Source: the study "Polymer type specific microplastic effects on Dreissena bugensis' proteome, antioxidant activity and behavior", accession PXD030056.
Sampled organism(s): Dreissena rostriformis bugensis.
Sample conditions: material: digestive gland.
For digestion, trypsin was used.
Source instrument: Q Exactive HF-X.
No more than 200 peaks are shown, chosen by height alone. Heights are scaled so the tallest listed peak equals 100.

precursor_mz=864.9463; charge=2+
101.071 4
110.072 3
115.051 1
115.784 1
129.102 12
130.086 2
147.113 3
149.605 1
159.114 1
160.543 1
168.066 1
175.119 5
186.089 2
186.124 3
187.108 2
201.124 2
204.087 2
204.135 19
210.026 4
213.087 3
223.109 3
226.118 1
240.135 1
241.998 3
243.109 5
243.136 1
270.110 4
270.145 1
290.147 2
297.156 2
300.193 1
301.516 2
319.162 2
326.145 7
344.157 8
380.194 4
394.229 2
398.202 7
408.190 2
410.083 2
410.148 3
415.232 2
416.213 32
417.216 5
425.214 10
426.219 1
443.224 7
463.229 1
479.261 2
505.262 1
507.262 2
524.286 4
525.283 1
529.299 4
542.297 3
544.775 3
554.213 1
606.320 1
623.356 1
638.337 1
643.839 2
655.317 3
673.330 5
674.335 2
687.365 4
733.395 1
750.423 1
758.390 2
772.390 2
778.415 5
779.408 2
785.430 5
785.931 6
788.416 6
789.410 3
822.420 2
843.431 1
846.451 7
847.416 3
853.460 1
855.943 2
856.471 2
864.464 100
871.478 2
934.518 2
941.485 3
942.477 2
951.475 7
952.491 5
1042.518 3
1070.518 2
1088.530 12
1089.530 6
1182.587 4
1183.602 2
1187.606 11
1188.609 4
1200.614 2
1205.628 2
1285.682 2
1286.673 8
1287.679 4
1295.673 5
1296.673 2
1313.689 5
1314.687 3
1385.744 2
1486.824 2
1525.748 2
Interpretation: GGQTVVVHYTGTLPDGK 99%
Modified residues: none | Theoretical neutral mass: 1727.8842 Da | Cleavages seen: 14 of 16 | Source protein: peptidylprolyl isomerase (DPMN_192565, A0A9D3Y3F6) | Measured neutral mass: 1727.878 Da | Residues the ladder does not order: G11-T12
Peaks accounted for:
y4	416.213
y2	204.135
y10	1088.530
y1-H2O	129.102
y11	1187.606
b5-H2O	425.214
y12	1286.673
b4	344.157
y4-H2O	398.202
b4-H2O	326.145
y9	951.475
b5	443.224
y10 isotope	1089.530
y8	788.416
b3	243.109
b8	778.415
b13	1313.689
b13-H2O	1295.673
y4 isotope	417.216
b6-H2O	524.286
y11 isotope	1188.609
imm Q	101.071
y12 isotope	1287.679
y5	529.299
b12-H2O	1182.587
internal PDG	270.110
y7	687.365
b9	941.485
y1	147.113
b13 isotope	1314.687
b6	542.297
internal PD	213.087
imm H	110.072
y10++	544.775
y2-H2O	186.124
b10	1042.518
a5	415.232
precursor-H2O++	855.943
b13-H2O isotope	1296.673
internal TV	201.124
internal GQ	186.089
b12	1200.614
b15	1525.748
y2-NH3	187.108
y13	1385.744
y3	319.162
y12++	643.839
y10-H2O	1070.518
y1-NH3	130.086
a8	750.423
b7-H2O	623.356
b5-H2O isotope	426.219
internal TVV	300.193
b2	115.051